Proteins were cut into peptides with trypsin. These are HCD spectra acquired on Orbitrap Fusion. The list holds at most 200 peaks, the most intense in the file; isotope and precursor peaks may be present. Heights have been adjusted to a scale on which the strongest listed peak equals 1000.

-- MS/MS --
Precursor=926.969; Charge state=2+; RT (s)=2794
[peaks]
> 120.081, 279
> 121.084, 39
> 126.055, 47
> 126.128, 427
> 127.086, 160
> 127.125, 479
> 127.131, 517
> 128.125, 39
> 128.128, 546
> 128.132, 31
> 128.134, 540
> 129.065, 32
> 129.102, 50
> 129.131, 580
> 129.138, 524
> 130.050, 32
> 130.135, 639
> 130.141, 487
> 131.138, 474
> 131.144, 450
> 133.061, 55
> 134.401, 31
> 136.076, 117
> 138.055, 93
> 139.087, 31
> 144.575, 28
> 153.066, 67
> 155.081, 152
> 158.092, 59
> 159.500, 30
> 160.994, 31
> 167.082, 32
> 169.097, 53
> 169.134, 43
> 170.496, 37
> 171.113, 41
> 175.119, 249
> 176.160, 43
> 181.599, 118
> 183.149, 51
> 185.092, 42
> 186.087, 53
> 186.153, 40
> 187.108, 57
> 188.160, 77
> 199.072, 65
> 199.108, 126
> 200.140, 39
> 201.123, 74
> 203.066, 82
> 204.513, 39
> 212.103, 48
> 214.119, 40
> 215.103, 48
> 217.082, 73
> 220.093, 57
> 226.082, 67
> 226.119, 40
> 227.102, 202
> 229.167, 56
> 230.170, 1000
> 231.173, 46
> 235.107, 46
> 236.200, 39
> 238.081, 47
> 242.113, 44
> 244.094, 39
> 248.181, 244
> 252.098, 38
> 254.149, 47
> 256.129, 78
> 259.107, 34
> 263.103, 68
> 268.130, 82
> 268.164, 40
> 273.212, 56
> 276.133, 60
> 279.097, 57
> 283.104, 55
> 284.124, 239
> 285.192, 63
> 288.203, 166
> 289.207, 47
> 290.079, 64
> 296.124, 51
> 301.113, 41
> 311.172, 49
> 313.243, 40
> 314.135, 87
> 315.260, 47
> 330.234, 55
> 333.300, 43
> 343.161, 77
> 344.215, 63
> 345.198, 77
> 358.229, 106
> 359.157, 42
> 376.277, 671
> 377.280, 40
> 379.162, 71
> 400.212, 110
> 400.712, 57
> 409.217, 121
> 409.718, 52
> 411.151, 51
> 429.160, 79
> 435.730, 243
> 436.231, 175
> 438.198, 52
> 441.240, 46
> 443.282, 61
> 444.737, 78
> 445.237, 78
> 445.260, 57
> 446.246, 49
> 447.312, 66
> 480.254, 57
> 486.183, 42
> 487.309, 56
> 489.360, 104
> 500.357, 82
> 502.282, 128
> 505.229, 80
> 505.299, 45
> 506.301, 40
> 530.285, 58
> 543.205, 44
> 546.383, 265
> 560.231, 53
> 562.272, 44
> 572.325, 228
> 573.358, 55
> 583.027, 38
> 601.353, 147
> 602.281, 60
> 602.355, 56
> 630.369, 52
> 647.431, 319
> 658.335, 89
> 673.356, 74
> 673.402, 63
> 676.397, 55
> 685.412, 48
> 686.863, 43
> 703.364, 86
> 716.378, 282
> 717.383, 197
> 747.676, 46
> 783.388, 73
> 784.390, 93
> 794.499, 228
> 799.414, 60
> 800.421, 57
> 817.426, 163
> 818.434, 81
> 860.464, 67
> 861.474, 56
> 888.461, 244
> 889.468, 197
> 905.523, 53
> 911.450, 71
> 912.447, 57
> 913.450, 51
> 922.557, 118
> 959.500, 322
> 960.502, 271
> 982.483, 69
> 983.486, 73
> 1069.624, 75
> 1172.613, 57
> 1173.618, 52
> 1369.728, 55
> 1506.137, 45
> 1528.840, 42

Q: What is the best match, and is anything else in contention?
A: [Acetyl]-AGPESDGQFQFTGIK[TMT6plex] (prob. 99%)

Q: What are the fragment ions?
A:
- y(1), 376.28
- y(2), 489.36
- y(3), 546.38
- y(4), 647.43
- y(5), 794.50
- y(6), 922.56
- y(7), 1069.62
- y(10), 1369.73
- b(3), 268.13
- y(6)-NH3, 905.52
- b(2)-H2O, 153.07
- b(4)-H2O, 379.16
- int. GPE, 284.12
- int. PES-H2O, 296.12
- int. DGQ, 301.11
- int. PES, 314.14
- int. PESD, 429.16
- int. PESDG, 486.18
- Imm-F, 120.08
- intact tag, 230.17
- reporter, 126.13
- reporter, 127.13
- reporter, 127.13
- reporter, 128.13
- reporter, 128.13
- reporter, 128.13
- reporter, 128.13
- reporter, 129.13
- reporter, 129.14
- reporter, 130.14
- reporter, 130.14
- reporter, 131.14
- reporter, 131.14
- Imm-F isotope, 121.08
- intact tag isotope, 231.17
- y(1) isotope, 377.28

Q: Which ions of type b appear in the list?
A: b3.

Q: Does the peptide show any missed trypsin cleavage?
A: None.